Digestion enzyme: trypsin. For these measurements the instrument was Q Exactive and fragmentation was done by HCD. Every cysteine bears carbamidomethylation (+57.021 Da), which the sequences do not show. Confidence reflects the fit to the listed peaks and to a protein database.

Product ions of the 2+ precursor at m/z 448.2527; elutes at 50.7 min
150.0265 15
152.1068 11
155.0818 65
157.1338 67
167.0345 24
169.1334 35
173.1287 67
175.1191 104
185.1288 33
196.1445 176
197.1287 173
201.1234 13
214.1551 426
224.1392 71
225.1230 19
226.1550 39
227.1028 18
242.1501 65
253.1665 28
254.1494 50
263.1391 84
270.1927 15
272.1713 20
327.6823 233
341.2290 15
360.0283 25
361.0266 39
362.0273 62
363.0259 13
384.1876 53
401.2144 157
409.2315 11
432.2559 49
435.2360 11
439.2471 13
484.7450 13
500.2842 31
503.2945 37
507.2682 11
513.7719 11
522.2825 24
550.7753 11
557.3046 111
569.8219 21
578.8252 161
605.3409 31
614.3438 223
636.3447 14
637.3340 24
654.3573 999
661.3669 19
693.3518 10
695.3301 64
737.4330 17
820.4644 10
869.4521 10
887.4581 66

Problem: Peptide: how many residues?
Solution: Its length is 8 residues.

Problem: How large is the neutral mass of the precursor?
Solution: It comes to 894.491 Da, via (m/z − 1.00728) × 2.

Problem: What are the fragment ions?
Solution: 175.1191 = y1 +R | 401.2144 = y3 +PE | 500.2842 = y4 +V | 557.3046 = y5 +G | 654.3573 = y6 +P | 327.6823 = y6++ | 242.1501 = b2 +QI | 384.1876 = y3-NH3 | 636.3447 = y6-H2O | 637.3340 = y6-NH3 | 224.1392 = b2-H2O | 225.1230 = b2-NH3 | 214.1551 = a2 | 439.2471 = precursor-H2O++ | 155.0818 = int(PG) | 169.1334 = int(VP-CO) | 197.1287 = int(VP) | 227.1028 = int(PE) | 254.1494 = int(PGV)

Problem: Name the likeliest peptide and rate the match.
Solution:
  QIPGVPER, confident
Likely co-fragmented peptide: LALRPEGTAGTVR (3+), giving 185.1288 = b2 | 432.2559 = y4 | 503.2945 = y5 | 661.3669 = y7 | 737.4330 = b7 | 887.4581 = y9